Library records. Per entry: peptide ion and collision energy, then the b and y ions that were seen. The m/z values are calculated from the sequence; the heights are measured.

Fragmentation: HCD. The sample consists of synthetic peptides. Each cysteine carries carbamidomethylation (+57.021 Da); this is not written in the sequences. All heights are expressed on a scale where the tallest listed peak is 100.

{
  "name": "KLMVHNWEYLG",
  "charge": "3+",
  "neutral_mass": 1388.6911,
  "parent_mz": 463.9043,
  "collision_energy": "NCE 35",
  "mz_values": [189.123,242.186,305.181,352.187,362.202,373.227,455.242,472.295,519.763,601.295,609.354,667.309,723.397,909.476,1038.519,1201.582],
  "intensity_values": [40.0,9.2,5.9,1.0,25.6,5.6,44.3,5.3,100.0,18.5,15.3,1.8,14.7,11.5,19.4,2.0],
  "annotation": ["y2","b2","b5²⁺","y3","b6²⁺","b3","b7²⁺","b4","b8²⁺","b9²⁺","b5","y5","b6","b7","b8","b9"]
}

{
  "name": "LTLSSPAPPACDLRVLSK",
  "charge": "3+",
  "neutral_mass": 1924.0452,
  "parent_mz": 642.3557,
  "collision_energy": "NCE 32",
  "mz_values": [147.113,215.139,234.145,347.229,502.287,579.819,628.345,663.864,712.390,715.482,755.906,799.422,855.964,906.488,990.540,1061.577,1158.630,1255.683],
  "intensity_values": [8.4,14.2,6.0,1.1,1.0,7.7,100.0,5.2,17.5,4.9,7.5,9.1,3.9,1.9,2.3,1.9,8.3,11.0],
  "annotation": ["y1","b2","y2","y3","b5","y10²⁺","y11²⁺","y12²⁺","y13²⁺","y6","y14²⁺","y15²⁺","y16²⁺","y17²⁺","y8","y9","y10","y11"]
}

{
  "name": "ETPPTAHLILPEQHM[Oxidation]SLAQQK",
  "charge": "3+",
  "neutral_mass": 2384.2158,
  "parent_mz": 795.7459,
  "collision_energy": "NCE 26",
  "mz_values": [147.113,231.098,479.742,543.772,597.288,656.819,674.383,713.361,769.903,821.419,826.445,894.975,958.477,960.515,1029.544,1056.033,1078.070,1312.631],
  "intensity_values": [14.2,14.3,14.2,9.0,9.1,69.6,14.0,72.2,12.8,10.9,12.3,33.1,12.8,7.9,83.6,12.2,100.0,23.0],
  "annotation": ["y1","b2","y8²⁺","y9²⁺","b6","y11²⁺","y6","y12²⁺","y13²⁺","y7","y14²⁺","y15²⁺","y8","b9","y18²⁺","b19²⁺","y19²⁺","y11"]
}

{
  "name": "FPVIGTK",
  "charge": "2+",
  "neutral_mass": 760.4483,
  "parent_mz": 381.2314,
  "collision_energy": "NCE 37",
  "mz_values": [147.113,245.128,248.160,305.182,307.697,344.197,418.266,517.334,614.387],
  "intensity_values": [45.3,12.1,34.8,100.0,20.8,1.3,96.6,55.5,21.6],
  "annotation": ["y1","b2","y2","y3","y6²⁺","b3","y4","y5","y6"]
}

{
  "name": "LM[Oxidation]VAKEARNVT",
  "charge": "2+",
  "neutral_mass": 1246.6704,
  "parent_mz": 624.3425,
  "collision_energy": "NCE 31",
  "mz_values": [120.066,261.127,360.195,409.230,431.232,444.749,458.258,489.278,494.283,515.279,560.315,564.813,567.800,688.370,689.358,817.453,888.490,987.558],
  "intensity_values": [3.1,72.4,27.5,9.3,8.9,17.2,3.1,4.8,25.5,16.2,38.2,23.3,30.1,3.8,65.2,68.6,100.0,87.3],
  "annotation": ["y1","b2","b3","y7²⁺","b4","y8²⁺","b8²⁺","y4","y9²⁺","b9²⁺","y5","b10²⁺","y10²⁺","b6","y6","y7","y8","y9"]
}

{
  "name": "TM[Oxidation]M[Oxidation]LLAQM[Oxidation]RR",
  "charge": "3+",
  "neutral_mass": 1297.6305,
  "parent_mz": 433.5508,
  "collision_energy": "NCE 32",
  "mz_values": [175.119,249.090,303.661,331.220,339.179,395.721,396.126,452.263,478.255,509.210,525.781,599.299,677.351],
  "intensity_values": [32.0,36.6,3.9,3.7,22.7,65.3,10.9,99.8,1.9,4.9,100.0,13.3,1.9],
  "annotation": ["y1","b2","y4²⁺","y2","y5²⁺","y6²⁺","b3","y7²⁺","y3","b4","y8²⁺","y9²⁺","y5"]
}

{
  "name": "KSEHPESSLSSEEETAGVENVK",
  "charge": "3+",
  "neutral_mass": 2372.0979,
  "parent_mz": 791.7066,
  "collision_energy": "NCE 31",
  "mz_values": [147.113,173.092,482.236,489.267,498.243,541.759,588.335,645.357,649.797,714.318,716.394,778.839,817.441,882.395,946.484,995.479,1075.527,1082.511,1169.543],
  "intensity_values": [44.3,38.2,78.3,41.9,33.8,26.4,20.4,100.0,37.7,48.2,83.0,24.2,92.9,25.1,56.2,39.5,47.0,28.8,29.6],
  "annotation": ["y1","b3²⁺","b4","y4","b9²⁺","b10²⁺","y5","y6","b12²⁺","b13²⁺","y7","b14²⁺","y8","b8","y9","b9","y10","b10","b11"]
}

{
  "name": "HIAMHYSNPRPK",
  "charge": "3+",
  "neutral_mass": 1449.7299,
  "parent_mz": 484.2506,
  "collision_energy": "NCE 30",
  "mz_values": [147.113,244.166,251.150,295.647,322.187,420.695,453.228,497.319,499.762,590.287,600.801,611.362,657.343,698.394,861.458],
  "intensity_values": [72.2,31.8,22.8,62.1,14.4,28.2,50.0,62.1,25.2,29.9,38.1,35.5,37.6,100.0,57.9],
  "annotation": ["y1","y2","b2","b5²⁺","b3","b7²⁺","b4","y4","y8²⁺","b5","y10²⁺","y5","y11²⁺","y6","y7"]
}

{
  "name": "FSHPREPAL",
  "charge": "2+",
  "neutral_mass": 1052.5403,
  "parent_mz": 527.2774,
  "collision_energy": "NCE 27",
  "mz_values": [132.102,235.108,300.192,372.167,377.685,410.227,426.212,453.743,461.730,585.336,625.320,682.388,754.363,819.447,906.479,922.453],
  "intensity_values": [3.2,2.7,4.3,22.3,0.8,54.3,3.0,13.9,13.9,2.9,1.1,100.0,4.8,12.2,2.7,3.9],
  "annotation": ["y1","b2","y3","b3","b6²⁺","y7²⁺","b7²⁺","y8²⁺","b8²⁺","y5","b5","y6","b6","y7","y8","b8"]
}

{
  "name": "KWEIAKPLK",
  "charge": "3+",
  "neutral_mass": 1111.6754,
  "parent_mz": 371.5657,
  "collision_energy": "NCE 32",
  "mz_values": [147.113,158.094,179.128,243.176,260.197,315.182,357.250,444.224,485.345,556.382,557.308,628.345,669.466,756.440,798.508],
  "intensity_values": [91.1,8.8,21.5,4.5,33.1,6.7,100.0,20.8,9.5,12.9,5.0,7.6,10.4,4.2,6.3],
  "annotation": ["y1","b2²⁺","y3²⁺","y4²⁺","y2","b2","y3","b3","y4","y5","b4","b5","y6","b6","y7"]
}

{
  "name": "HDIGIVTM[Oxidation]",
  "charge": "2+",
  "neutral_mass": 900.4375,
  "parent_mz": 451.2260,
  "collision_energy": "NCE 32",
  "mz_values": [166.053,253.093,267.101,318.179,366.169,366.177,368.703,423.199,536.275,536.283,635.351],
  "intensity_values": [100.0,47.5,74.8,0.6,17.4,17.4,2.8,42.4,57.6,57.6,22.4],
  "annotation": ["y1","b2","y2","b6²⁺","y3","b3","b7²⁺","b4","y5","b5","b6"]
}

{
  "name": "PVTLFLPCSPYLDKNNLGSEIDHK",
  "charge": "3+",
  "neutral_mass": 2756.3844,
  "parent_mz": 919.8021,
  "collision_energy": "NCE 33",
  "mz_values": [147.113,197.128,284.172,298.176,399.199,411.260,512.283,558.329,671.413,728.357,785.379,871.939,898.463,995.470,1043.997,1126.549,1237.617,1254.644,1275.644,1369.671],
  "intensity_values": [15.0,67.4,65.7,100.0,23.3,38.3,11.4,22.2,9.9,16.1,22.6,20.9,15.2,14.7,20.4,18.9,9.6,10.4,12.8,18.9],
  "annotation": ["y1","b2","y2","b3","y3","b4","y4","b5","b6","y6","y7","y15²⁺","y8","y17²⁺","y18²⁺","y10","b22²⁺","y11","b11","y12"]
}

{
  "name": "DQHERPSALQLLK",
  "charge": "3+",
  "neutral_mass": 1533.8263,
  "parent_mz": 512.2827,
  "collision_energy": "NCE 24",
  "mz_values": [147.113,244.093,260.197,333.651,373.281,381.152,435.276,461.212,501.340,510.194,513.327,517.754,577.848,581.784,614.424,638.326,646.378,666.295,685.461,694.868,710.407,869.545,1034.501,1162.560,1275.644],
  "intensity_values": [21.5,15.6,4.9,7.8,1.1,7.6,4.3,2.1,1.3,3.2,12.9,4.2,35.1,39.6,1.0,42.7,100.0,2.7,1.6,9.9,1.1,5.2,1.3,1.5,1.2],
  "annotation": ["y1","b2","y2","b5²⁺","y3","b3","y8²⁺","b8²⁺","y4","b4","y9²⁺","b9²⁺","y10²⁺","b10²⁺","y5","b11²⁺","y11²⁺","b5","y6","b12²⁺","y12²⁺","y8","b9","b10","b11"]
}